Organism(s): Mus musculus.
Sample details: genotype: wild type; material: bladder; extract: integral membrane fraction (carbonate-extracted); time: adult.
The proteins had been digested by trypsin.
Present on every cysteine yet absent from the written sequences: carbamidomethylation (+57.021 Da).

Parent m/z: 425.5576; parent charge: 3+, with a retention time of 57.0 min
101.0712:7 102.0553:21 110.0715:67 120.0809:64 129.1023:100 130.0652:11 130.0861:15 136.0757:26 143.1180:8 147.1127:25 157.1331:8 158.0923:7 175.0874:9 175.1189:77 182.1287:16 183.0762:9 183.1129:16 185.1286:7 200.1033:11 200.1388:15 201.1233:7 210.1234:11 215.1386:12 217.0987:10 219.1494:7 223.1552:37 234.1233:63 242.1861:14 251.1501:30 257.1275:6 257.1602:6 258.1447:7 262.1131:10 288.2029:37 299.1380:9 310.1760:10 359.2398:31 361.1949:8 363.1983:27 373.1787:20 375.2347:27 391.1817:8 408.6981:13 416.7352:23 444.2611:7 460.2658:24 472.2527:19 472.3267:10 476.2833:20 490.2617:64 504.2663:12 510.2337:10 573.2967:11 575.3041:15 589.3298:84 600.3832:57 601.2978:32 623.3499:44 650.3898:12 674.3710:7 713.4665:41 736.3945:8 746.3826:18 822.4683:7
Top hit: RDTVEVALEDK
Probability correct: 90%
Next best: none in contention
PTMs: none
Formula: C53H91N15O21
Calculated mass: 1273.6514 Da
Precursor error: -0.3 ppm
Protein's organism: Mus musculus
Stretches of unproven order: R1-T3, E9-D10
Peaks accounted for: {"102.0553": "imm. E", "129.1023": "y1-H2O", "130.0861": "y1-NH3", "147.1127": "y1", "373.1787": "b3", "391.1817": "y3", "472.2527": "b4", "504.2663": "y4", "573.2967": "a5", "575.3041": "y5", "601.2978": "b5", "674.3710": "y6"}